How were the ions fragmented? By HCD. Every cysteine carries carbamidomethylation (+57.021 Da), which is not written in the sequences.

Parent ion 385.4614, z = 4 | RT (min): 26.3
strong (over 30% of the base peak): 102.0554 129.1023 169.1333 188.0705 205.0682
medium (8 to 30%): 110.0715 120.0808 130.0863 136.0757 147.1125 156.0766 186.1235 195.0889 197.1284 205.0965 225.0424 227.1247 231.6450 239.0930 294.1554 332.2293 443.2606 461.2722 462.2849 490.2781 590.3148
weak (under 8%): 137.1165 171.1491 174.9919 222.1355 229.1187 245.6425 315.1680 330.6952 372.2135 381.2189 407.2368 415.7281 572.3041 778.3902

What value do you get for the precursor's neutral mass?
Evaluating 4 × (m/z − 1.00728) gives 1537.816 Da.

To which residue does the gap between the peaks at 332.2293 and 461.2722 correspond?
The peaks are 129.0429 apart, matching glutamate (E) with residue mass 129.0426.

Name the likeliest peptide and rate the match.
PVVGHLGTSTEEGKK 0.99

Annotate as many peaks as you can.
m/z 102.0554: Imm-E
m/z 110.0715: Imm-H
m/z 129.1023: y1-H2O
m/z 130.0863: y1-NH3
m/z 147.1125: y1
m/z 169.1333: a2
m/z 197.1284: b2
m/z 222.1355: y4-H2O^2+
m/z 245.6425: b5^2+
m/z 294.1554: internal VGH
m/z 315.1680: internal EGK
m/z 330.6952: b7^2+
m/z 332.2293: y3
m/z 372.2135: b8-H2O^2+
m/z 381.2189: b8^2+
m/z 407.2368: internal VGHL
m/z 415.7281: b9-H2O^2+
m/z 443.2606: y4-H2O
m/z 461.2722: y4
m/z 462.2849: a5
m/z 490.2781: b5
m/z 572.3041: y5-H2O
m/z 590.3148: y5
m/z 778.3902: y7

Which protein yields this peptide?
tRNA (guanine-N(7)-)-methyltransferase (METTL1, Q9UBP6), residues 229 to 243.

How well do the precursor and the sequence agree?
Theoretical m/z = 385.4598, thus error = +4.2 ppm.